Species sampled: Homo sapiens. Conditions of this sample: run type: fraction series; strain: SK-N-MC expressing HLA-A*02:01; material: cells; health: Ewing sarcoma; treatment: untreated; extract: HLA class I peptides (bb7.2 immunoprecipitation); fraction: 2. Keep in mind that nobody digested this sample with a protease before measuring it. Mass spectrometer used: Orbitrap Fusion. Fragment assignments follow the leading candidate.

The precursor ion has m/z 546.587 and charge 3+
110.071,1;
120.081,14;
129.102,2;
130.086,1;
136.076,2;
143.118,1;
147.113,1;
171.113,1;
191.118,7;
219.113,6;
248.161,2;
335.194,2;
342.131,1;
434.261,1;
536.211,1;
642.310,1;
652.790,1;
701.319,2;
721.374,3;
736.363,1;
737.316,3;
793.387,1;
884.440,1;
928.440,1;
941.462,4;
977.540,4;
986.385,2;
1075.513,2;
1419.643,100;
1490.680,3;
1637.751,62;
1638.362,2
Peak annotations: 147.113 y1; 248.161 y2; 335.194 y3; 434.261 y4; 721.374 y7; 884.440 y8; 941.462 y9; 1419.643 y13; 1490.680 y14; 219.113 b2; 129.102 y1-H2O; 130.086 y1-NH3; 652.790 y12-H2O++; 701.319 y13-H2O++; 737.316 b14-H2O++; 191.118 a2; 1637.751 precursor; 342.131 internal-PED; 536.211 internal-PEDHG; 110.071 imm. H; 120.081 imm. F; 136.076 imm. Y
Best match: FAPEDHGYGTEVSTK
Match probability: 99%
Modifications: none; Formula: C72H104N18O26; Calculated mass: 1636.7369 Da; Intensity explained: 93%; Backbone bonds with an ion: 9 of 14; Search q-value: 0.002; Measured neutral mass: 1636.739 Da; Stretches of unproven order: P3-H6, G9-E11